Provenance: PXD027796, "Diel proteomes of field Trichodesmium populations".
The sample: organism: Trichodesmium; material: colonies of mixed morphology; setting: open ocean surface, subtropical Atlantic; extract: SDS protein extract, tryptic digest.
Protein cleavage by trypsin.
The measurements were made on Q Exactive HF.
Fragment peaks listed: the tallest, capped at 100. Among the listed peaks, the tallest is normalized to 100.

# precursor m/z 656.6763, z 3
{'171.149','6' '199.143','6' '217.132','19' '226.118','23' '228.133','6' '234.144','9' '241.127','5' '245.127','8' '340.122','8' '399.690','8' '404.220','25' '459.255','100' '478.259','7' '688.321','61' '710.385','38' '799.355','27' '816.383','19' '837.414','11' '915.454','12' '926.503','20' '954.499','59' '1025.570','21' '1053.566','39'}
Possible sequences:
* VVREPQ[+0.9840]PFVVQGGDPQSK, probability 0.95
PTMs: deamidation on Q6
Molecular formula: C87H138N24O28
Mass error: -2.1 ppm
Intensity explained: 94%
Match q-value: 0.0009
Ions assigned:
ion	m/z
a2+	171.149
b2+	199.143
PF-CO internal	217.132
PQ internal	226.118
VQ internal	228.133
y2+	234.144
PF internal	245.127
y8-H2O++	399.690
b7++	404.220
y4+	459.255
y7+	688.321
b6+	710.385
y8-NH3+	799.355
y8+	816.383
y9+	915.454
a8+	926.503
b8+	954.499
a9+	1025.570
b9+	1053.566